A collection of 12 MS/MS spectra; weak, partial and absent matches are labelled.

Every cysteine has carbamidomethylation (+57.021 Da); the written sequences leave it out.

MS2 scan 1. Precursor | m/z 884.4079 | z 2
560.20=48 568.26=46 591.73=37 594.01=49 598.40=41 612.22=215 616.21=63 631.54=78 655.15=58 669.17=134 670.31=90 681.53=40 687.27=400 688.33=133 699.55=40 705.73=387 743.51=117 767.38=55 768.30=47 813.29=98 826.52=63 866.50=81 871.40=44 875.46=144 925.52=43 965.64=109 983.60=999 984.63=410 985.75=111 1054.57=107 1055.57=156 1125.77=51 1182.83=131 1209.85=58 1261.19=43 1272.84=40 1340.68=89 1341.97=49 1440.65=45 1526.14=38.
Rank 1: YPS(+79.97)ASGAAPPSAAASLGGR [moderate, 80%]; or YPSAS(+79.97)GAAPPSAAASLGGR [very weak, 10%]
The doubt is over which residue is modified.
Fragment assignments (best match):
560.20=48[?] 568.26=46[b5-H2O+] 591.73=37[?] 594.01=49[?] 598.40=41[?] 612.22=215[?] 616.21=63[b7-H3PO4+] 631.54=78[y7+] 655.15=58[?] 669.17=134[?] 670.31=90[?] 681.53=40[?] 687.27=400[b8-H3PO4+] 688.33=133[b8-H3PO4+ isotope] 699.55=40[?] 705.73=387[y17-H3PO4++] 743.51=117[?] 767.38=55[b8-H2O+] 768.30=47[?] 813.29=98[?] 826.52=63[?] 866.50=81[?] 871.40=44[?] 875.46=144[prec-H2O++] 925.52=43[?] 965.64=109[y11-H2O+] 983.60=999[y11+] 984.63=410[y11+ isotope] 985.75=111[?] 1054.57=107[y12+] 1055.57=156[?] 1125.77=51[y13+] 1182.83=131[y14+] 1209.85=58[?] 1261.19=43[?] 1272.84=40[?] 1340.68=89[y16+] 1341.97=49[?] 1440.65=45[?] 1526.14=38[?].

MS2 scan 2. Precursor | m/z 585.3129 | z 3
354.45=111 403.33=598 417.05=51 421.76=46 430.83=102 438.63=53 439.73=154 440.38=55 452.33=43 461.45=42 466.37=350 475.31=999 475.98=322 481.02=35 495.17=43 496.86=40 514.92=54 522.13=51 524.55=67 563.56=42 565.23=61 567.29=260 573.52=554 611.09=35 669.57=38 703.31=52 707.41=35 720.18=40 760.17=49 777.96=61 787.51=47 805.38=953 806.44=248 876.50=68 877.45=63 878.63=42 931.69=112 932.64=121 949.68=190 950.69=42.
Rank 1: ERAPLPTLAPPLS(+79.97)PSK [moderate, 80%]; or ERAPLPTLAPPLSPS(+79.97)K [very weak, 10%]
The doubt is over which residue is modified.
Fragment assignments (best match):
354.45=111[y7-H3PO4++] 403.33=598[y7++] 417.05=51[?] 421.76=46[?] 430.83=102[b8-H2O++] 438.63=53[?] 439.73=154[b8++] 440.38=55[?] 452.33=43[?] 461.45=42[?] 466.37=350[b9-H2O++] 475.31=999[b9++] 475.98=322[?] 481.02=35[?] 495.17=43[?] 496.86=40[y10-H3PO4++] 514.92=54[?] 522.13=51[?] 524.55=67[?] 563.56=42[?] 565.23=61[?] 567.29=260[b5+] 573.52=554[?] 611.09=35[?] 669.57=38[?] 703.31=52[?] 707.41=35[y7-H3PO4+] 720.18=40[?] 760.17=49[?] 777.96=61[?] 787.51=47[?] 805.38=953[y7+] 806.44=248[y7+ isotope] 876.50=68[y8+] 877.45=63[?] 878.63=42[?] 931.69=112[b9-H2O+] 932.64=121[b9-NH3+] 949.68=190[b9+] 950.69=42[b9+ isotope].

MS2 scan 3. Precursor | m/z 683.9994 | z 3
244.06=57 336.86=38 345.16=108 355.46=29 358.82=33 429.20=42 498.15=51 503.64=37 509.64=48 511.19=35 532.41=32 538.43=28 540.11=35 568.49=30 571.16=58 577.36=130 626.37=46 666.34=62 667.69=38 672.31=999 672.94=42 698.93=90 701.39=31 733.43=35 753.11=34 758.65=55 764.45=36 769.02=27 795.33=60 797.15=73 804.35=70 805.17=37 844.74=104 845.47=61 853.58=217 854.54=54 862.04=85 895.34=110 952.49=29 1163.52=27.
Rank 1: QKS(+79.97)TEPQPSASATAAVATPK [weak, 40%]; or QKST(+79.97)EPQPSASATAAVATPK [very weak, 15%]; or QKSTEPQPS(+79.97)ASATAAVATPK [very weak, 10%]; or QKSTEPQPSAS(+79.97)ATAAVATPK [very weak, 10%]; or none of these [very weak, 25%]
The doubt is over which residue is modified.
Fragment assignments (best match):
244.06=57[y2+] 336.86=38[?] 345.16=108[y3+] 355.46=29[?] 358.82=33[?] 429.20=42[?] 498.15=51[?] 503.64=37[?] 509.64=48[?] 511.19=35[?] 532.41=32[b9++] 538.43=28[?] 540.11=35[?] 568.49=30[?] 571.16=58[?] 577.36=130[y13-H2O++] 626.37=46[?] 666.34=62[?] 667.69=38[?] 672.31=999[?] 672.94=42[?] 698.93=90[y15++] 701.39=31[?] 733.43=35[?] 753.11=34[?] 758.65=55[?] 764.45=36[?] 769.02=27[b16-H3PO4++] 795.33=60[?] 797.15=73[?] 804.35=70[b17-H3PO4++] 805.17=37[?] 844.74=104[b17-H2O++ or b17-NH3++] 845.47=61[?] 853.58=217[b17++] 854.54=54[?] 862.04=85[?] 895.34=110[b18-NH3++ or b18-H2O++] 952.49=29[?] 1163.52=27[?].

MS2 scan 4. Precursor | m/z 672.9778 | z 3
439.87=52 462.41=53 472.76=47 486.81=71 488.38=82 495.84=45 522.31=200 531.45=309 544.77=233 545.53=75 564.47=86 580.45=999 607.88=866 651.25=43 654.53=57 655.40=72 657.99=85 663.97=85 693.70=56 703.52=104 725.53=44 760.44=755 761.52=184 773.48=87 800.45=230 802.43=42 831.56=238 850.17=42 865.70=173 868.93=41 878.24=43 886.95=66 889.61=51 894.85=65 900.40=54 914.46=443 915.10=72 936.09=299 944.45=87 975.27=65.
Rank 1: LDSRPS(+79.97)GLS(+79.97)LAGADWIAK [weak, 50%]; or LDS(+79.97)RPSGLS(+79.97)LAGADWIAK [very weak, 25%]; or LDS(+79.97)RPS(+79.97)GLSLAGADWIAK [very weak, 25%]
The doubt is over which residue is modified.
Fragment assignments (best match):
439.87=52[?] 462.41=53[?] 472.76=47[y9++] 486.81=71[?] 488.38=82[b9-H3PO4++] 495.84=45[?] 522.31=200[?] 531.45=309[?] 544.77=233[b10-H3PO4++] 545.53=75[?] 564.47=86[?] 580.45=999[b11-H3PO4++] 607.88=866[?] 651.25=43[?] 654.53=57[?] 655.40=72[?] 657.99=85[b12++] 663.97=85[?] 693.70=56[?] 703.52=104[y6+] 725.53=44[?] 760.44=755[y7+] 761.52=184[y7+ isotope] 773.48=87[y14++] 800.45=230[?] 802.43=42[y15-H3PO4++] 831.56=238[y8+] 850.17=42[?] 865.70=173[?] 868.93=41[?] 878.24=43[?] 886.95=66[b17-H3PO4++] 889.61=51[?] 894.85=65[?] 900.40=54[b16++] 914.46=443[?] 915.10=72[?] 936.09=299[b17++] 944.45=87[y9+] 975.27=65[?].

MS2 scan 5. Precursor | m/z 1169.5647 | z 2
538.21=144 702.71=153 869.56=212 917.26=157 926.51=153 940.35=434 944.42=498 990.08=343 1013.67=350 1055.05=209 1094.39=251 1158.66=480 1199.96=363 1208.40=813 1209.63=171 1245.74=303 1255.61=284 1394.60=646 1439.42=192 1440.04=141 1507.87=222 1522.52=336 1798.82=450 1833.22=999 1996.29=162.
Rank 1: VATAYPDLIGEDPSNALANLT(+79.97)L [moderate, 75%]; or VATAYPDLIGEDPS(+79.97)NALANLTL [very weak, 10%]
The doubt is over which residue is modified.
Fragment assignments (best match):
538.21=144[?] 702.71=153[?] 869.56=212[?] 917.26=157[?] 926.51=153[b9-H2O+] 940.35=434[?] 944.42=498[b9+] 990.08=343[?] 1013.67=350[?] 1055.05=209[?] 1094.39=251[?] 1158.66=480[?] 1199.96=363[?] 1208.40=813[y11+] 1209.63=171[?] 1245.74=303[b12+] 1255.61=284[?] 1394.60=646[y13+] 1439.42=192[?] 1440.04=141[?] 1507.87=222[y14+] 1522.52=336[?] 1798.82=450[b18+] 1833.22=999[y17+] 1996.29=162[y18+].

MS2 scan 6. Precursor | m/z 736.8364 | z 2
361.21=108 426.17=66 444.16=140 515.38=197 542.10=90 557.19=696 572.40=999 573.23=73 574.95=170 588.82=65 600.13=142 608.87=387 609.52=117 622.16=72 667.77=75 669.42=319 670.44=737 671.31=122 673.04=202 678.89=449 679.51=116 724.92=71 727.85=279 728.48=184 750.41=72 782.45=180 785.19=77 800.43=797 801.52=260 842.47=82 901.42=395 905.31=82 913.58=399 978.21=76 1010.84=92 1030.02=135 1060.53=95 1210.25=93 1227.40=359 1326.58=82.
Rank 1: ASS(+79.97)SFILDGPGDVK [moderate, 75%]; or AS(+79.97)SSFILDGPGDVK [very weak, 15%]
The doubt is over which residue is modified.
Fragment assignments (best match):
361.21=108[y3+] 426.17=66[?] 444.16=140[?] 515.38=197[y5+] 542.10=90[b5-H2O+] 557.19=696[?] 572.40=999[y6+] 573.23=73[y6+ isotope] 574.95=170[?] 588.82=65[?] 600.13=142[?] 608.87=387[y12-H3PO4++] 609.52=117[?] 622.16=72[?] 667.77=75[?] 669.42=319[?] 670.44=737[?] 671.31=122[?] 673.04=202[b6+] 678.89=449[?] 679.51=116[?] 724.92=71[?] 727.85=279[prec-H2O++] 728.48=184[?] 750.41=72[?] 782.45=180[y8-H2O+] 785.19=77[?] 800.43=797[y8+] 801.52=260[y8+ isotope] 842.47=82[?] 901.42=395[b8+] 905.31=82[?] 913.58=399[y9+] 978.21=76[?] 1010.84=92[?] 1030.02=135[?] 1060.53=95[y10+] 1210.25=93[?] 1227.40=359[b12+] 1326.58=82[b13+].

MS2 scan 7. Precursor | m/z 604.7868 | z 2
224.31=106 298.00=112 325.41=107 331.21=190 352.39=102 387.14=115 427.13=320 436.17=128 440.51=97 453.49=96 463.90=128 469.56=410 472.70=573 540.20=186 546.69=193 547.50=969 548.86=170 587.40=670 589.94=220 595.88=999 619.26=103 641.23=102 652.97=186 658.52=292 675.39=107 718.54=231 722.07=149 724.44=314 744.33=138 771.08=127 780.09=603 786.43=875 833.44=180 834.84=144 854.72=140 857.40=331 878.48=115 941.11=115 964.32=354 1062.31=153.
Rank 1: S(+79.97)PSAQAQQAIK [strong, 95%]
Fragment assignments:
224.31=106[?] 298.00=112[?] 325.41=107[?] 331.21=190[y3+] 352.39=102[?] 387.14=115[?] 427.13=320[?] 436.17=128[?] 440.51=97[?] 453.49=96[?] 463.90=128[y9-H2O++] 469.56=410[?] 472.70=573[y9++] 540.20=186[?] 546.69=193[?] 547.50=969[?] 548.86=170[?] 587.40=670[y5+] 589.94=220[?] 595.88=999[prec-H2O++] 619.26=103[?] 641.23=102[?] 652.97=186[?] 658.52=292[y6+] 675.39=107[?] 718.54=231[?] 722.07=149[?] 724.44=314[?] 744.33=138[?] 771.08=127[?] 780.09=603[?] 786.43=875[y7+] 833.44=180[?] 834.84=144[?] 854.72=140[?] 857.40=331[y8+] 878.48=115[b8+] 941.11=115[?] 964.32=354[b10-H3PO4+] 1062.31=153[b10+].

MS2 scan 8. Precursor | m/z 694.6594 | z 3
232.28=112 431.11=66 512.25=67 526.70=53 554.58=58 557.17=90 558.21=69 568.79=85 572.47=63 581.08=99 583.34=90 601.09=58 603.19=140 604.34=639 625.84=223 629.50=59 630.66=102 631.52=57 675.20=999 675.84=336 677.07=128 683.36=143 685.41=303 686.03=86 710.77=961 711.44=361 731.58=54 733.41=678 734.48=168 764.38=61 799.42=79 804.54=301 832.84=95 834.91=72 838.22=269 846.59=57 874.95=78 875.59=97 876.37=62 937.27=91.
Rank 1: T(+79.97)QSEAVAAVAGAAAAAPFGEGR [moderate, 65%]; or TQS(+79.97)EAVAAVAGAAAAAPFGEGR [very weak, 25%]
The doubt is over which residue is modified.
Fragment assignments (best match):
232.28=112[y2+] 431.11=66[?] 512.25=67[?] 526.70=53[?] 554.58=58[?] 557.17=90[?] 558.21=69[?] 568.79=85[b12++] 572.47=63[?] 581.08=99[?] 583.34=90[?] 601.09=58[?] 603.19=140[?] 604.34=639[b13++] 625.84=223[?] 629.50=59[?] 630.66=102[?] 631.52=57[?] 675.20=999[b15++] 675.84=336[?] 677.07=128[?] 683.36=143[?] 685.41=303[?] 686.03=86[?] 710.77=961[b16++ or b17-H3PO4++] 711.44=361[?] 731.58=54[?] 733.41=678[y7+] 734.48=168[y7+ isotope] 764.38=61[?] 799.42=79[?] 804.54=301[y8+] 832.84=95[b18++] 834.91=72[?] 838.22=269[b8+] 846.59=57[?] 874.95=78[?] 875.59=97[y9+] 876.37=62[?] 937.27=91[b9+].

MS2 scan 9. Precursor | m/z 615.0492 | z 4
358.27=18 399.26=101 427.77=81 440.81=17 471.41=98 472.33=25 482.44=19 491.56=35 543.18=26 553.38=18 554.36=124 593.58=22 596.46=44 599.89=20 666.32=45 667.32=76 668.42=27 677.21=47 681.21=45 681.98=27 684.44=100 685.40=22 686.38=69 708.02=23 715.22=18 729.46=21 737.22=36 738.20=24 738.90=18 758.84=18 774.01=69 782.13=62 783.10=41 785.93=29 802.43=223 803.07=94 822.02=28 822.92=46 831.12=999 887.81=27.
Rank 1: LAANTAAALGGANPEQTLAKIS(+79.97)S(+79.97)K [weak, 40%]; or LAANTAAALGGANPEQT(+79.97)LAKISS(+79.97)K [very weak, 25%]; or LAANTAAALGGANPEQT(+79.97)LAKIS(+79.97)SK [very weak, 25%]
The doubt is over which residue is modified.
Fragment assignments (best match):
358.27=18[?] 399.26=101[b9++] 427.77=81[b10++] 440.81=17[?] 471.41=98[b5+] 472.33=25[b5+ isotope] 482.44=19[?] 491.56=35[?] 543.18=26[?] 553.38=18[?] 554.36=124[y15+++] 593.58=22[?] 596.46=44[?] 599.89=20[?] 666.32=45[b8-H2O+] 667.32=76[b8-NH3+] 668.42=27[b8-NH3+ isotope] 677.21=47[?] 681.21=45[?] 681.98=27[?] 684.44=100[b8+] 685.40=22[b8+ isotope] 686.38=69[?] 708.02=23[?] 715.22=18[?] 729.46=21[?] 737.22=36[?] 738.20=24[?] 738.90=18[?] 758.84=18[?] 774.01=69[y13++] 782.13=62[?] 783.10=41[?] 785.93=29[?] 802.43=223[y14++] 803.07=94[?] 822.02=28[?] 822.92=46[?] 831.12=999[y15++] 887.81=27[?].

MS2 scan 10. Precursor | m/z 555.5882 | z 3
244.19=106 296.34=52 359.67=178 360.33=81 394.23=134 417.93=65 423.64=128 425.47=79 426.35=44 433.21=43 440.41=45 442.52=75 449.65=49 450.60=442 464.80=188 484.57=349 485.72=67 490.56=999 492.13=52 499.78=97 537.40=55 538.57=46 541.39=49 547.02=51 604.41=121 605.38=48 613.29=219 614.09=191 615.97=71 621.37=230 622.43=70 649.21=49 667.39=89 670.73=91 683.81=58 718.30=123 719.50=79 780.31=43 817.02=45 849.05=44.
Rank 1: LSHTPMIS(+79.97)PPLS(+79.97)PK [very strong, 99%]
Fragment assignments:
244.19=106[y2+] 296.34=52[?] 359.67=178[y6++] 360.33=81[?] 394.23=134[y3-NH3+ or y7-H3PO4++] 417.93=65[?] 423.64=128[?] 425.47=79[b8-H3PO4++] 426.35=44[?] 433.21=43[?] 440.41=45[?] 442.52=75[?] 449.65=49[?] 450.60=442[y8-H3PO4++] 464.80=188[?] 484.57=349[?] 485.72=67[?] 490.56=999[?] 492.13=52[?] 499.78=97[y8++] 537.40=55[?] 538.57=46[?] 541.39=49[?] 547.02=51[?] 604.41=121[y5-NH3+] 605.38=48[y5-NH3+ isotope] 613.29=219[?] 614.09=191[?] 615.97=71[?] 621.37=230[y5+] 622.43=70[y5+ isotope] 649.21=49[?] 667.39=89[b6+] 670.73=91[?] 683.81=58[y12-H3PO4++] 718.30=123[y6+] 719.50=79[?] 780.31=43[b7+] 817.02=45[?] 849.05=44[?].

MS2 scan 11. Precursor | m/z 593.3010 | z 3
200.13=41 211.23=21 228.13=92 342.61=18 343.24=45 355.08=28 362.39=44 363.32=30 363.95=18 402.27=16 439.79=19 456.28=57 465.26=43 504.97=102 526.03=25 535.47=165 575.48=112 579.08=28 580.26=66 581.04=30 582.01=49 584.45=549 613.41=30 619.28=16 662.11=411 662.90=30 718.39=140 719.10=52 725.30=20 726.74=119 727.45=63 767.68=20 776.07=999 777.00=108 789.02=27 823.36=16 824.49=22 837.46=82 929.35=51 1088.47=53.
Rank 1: NLDIYAPLNLSS(+79.97)HIK [weak, 50%]; or NLDIYAPLNLS(+79.97)SHIK [weak, 45%]
The doubt is over which residue is modified.
Fragment assignments (best match):
200.13=41[a2+] 211.23=21[b2-NH3+] 228.13=92[b2+] 342.61=18[?] 343.24=45[b3+] 355.08=28[?] 362.39=44[?] 363.32=30[?] 363.95=18[?] 402.27=16[?] 439.79=19[?] 456.28=57[b4+] 465.26=43[?] 504.97=102[?] 526.03=25[?] 535.47=165[?] 575.48=112[?] 579.08=28[?] 580.26=66[y10++] 581.04=30[?] 582.01=49[?] 584.45=549[?] 613.41=30[?] 619.28=16[b5+] 662.11=411[y11++] 662.90=30[?] 718.39=140[y12++] 719.10=52[?] 725.30=20[?] 726.74=119[y13-H3PO4++] 727.45=63[?] 767.68=20[?] 776.07=999[y13++] 777.00=108[?] 789.02=27[?] 823.36=16[?] 824.49=22[?] 837.46=82[?] 929.35=51[?] 1088.47=53[y9+].

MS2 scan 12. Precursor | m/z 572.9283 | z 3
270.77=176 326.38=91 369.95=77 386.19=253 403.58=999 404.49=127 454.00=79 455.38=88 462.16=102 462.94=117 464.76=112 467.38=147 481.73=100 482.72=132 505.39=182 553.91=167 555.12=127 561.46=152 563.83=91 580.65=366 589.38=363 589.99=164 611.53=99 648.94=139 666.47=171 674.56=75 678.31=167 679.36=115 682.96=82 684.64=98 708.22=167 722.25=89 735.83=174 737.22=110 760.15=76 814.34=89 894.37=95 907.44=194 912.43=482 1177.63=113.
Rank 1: SDS(+79.97)LRGSEPPAPGPGGR [weak, 50%]; or S(+79.97)DSLRGSEPPAPGPGGR [weak, 50%]
The doubt is over which residue is modified.
Fragment assignments (best match):
270.77=176[y6++] 326.38=91[?] 369.95=77[b3+] 386.19=253[y4+] 403.58=999[y9++] 404.49=127[?] 454.00=79[?] 455.38=88[?] 462.16=102[?] 462.94=117[?] 464.76=112[?] 467.38=147[?] 481.73=100[?] 482.72=132[?] 505.39=182[b9++] 553.91=167[b10++] 555.12=127[?] 561.46=152[?] 563.83=91[?] 580.65=366[b11-H2O++ or b11-NH3++] 589.38=363[b11++] 589.99=164[?] 611.53=99[y7+] 648.94=139[?] 666.47=171[b13++] 674.56=75[y14++] 678.31=167[b6-H2O+] 679.36=115[?] 682.96=82[?] 684.64=98[?] 708.22=167[y8+] 722.25=89[?] 735.83=174[?] 737.22=110[?] 760.15=76[?] 814.34=89[b8-H3PO4+] 894.37=95[b8-H2O+] 907.44=194[?] 912.43=482[b8+] 1177.63=113[b11+].

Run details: Phosphopeptide-enriched digests of Chlamydomonas cells analysed by LC-MS/MS on an LTQ Orbitrap. Enzymatic digestion was performed using trypsin. The experiment used LTQ Orbitrap as its mass spectrometer. Fragment masses are of low resolution, good to about 0.5 m/z.